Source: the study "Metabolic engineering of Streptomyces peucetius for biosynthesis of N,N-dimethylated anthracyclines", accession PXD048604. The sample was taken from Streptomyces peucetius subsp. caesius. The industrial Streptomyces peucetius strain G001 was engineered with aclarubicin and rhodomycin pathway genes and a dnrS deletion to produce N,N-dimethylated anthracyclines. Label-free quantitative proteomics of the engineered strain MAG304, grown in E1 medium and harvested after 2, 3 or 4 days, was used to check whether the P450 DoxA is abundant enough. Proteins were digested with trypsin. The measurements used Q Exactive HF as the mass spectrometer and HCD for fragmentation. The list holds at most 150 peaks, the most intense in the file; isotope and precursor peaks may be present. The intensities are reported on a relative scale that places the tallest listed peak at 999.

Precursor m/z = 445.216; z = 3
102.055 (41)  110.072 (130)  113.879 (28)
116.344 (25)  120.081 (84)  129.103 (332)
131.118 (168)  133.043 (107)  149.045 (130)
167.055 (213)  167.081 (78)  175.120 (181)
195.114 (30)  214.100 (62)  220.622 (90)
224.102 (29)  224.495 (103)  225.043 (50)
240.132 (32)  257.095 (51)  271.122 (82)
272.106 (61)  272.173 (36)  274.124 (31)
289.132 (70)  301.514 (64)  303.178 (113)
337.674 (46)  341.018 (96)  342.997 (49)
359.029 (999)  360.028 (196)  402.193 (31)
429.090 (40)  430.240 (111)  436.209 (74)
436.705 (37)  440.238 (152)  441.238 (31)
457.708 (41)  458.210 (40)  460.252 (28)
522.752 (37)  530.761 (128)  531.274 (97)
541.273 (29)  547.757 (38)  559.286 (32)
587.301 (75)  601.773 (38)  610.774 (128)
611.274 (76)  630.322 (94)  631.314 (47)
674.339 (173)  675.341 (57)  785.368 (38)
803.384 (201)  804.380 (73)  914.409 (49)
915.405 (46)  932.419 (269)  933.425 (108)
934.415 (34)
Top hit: IC(cam)KEESFHQR
Probability: 0.99
Modifications: carbamidomethylation on C2; Molecular formula: C56H88N18O18S; Calculated mass: 1332.6245 Da; Bonds covered: 9 of 9; Observed mass: 1332.626 Da
Assigned peaks: 932.42 (y_7), 803.38 (y_6), 175.12 (y_1), 674.34 (y_5), 440.24 (y_3), 110.07 (imm H), 610.77 (y_9(2+)), 530.76 (y_8(2+)), 303.18 (y_2), 933.43 (y_7 iso1), 133.04 (imm C(cam)), 220.62 (y_3(2+)), 120.08 (imm F), 611.27 (y_9(2+) iso1), 587.30 (y_4), 675.34 (y_5 iso1), 914.41 (y_7-H2O), 337.67 (y_5(2+)), 915.41 (y_7-H2O iso1), 102.06 (imm E), 457.71 (y_7-H2O(2+)), 458.21 (y_7-H2O(2+) iso1), 601.77 (y_9-H2O(2+)), 785.37 (y_6-H2O), 274.12 (b_2), 441.24 (y_3 iso1), 402.19 (y_6(2+))